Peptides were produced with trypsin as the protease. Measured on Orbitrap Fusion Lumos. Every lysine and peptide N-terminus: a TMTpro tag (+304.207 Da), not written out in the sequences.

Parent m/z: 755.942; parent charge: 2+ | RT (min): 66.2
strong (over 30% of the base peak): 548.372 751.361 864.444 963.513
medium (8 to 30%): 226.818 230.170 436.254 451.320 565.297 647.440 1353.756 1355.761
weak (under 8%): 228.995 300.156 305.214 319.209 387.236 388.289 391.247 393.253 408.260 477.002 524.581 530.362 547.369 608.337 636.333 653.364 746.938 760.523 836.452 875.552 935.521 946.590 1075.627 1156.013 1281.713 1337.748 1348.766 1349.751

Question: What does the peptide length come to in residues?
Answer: Its length is 8 residues.

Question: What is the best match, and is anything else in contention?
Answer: MEADLVPK - 0.99

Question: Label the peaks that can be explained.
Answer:
* 548.37 = y2
* 963.51 = b6
* 751.36 = b4
* 864.44 = b5
* 565.30 = b2
* 451.32 = y1
* 436.25 = b1
* 647.44 = y3
* 636.33 = b3
* 305.21 = intact tag
* 760.52 = y4
* 408.26 = a1
* 836.45 = a5
* 935.52 = a6
* 875.55 = y5
* 1075.63 = y7
* 746.94 = precursor-H2O 2+
* 946.59 = y6
* 608.34 = a3
* 530.36 = y2-H2O
* 300.16 = ADL internal

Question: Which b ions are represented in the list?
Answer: b1, b2, b3, b4, b5 and b6.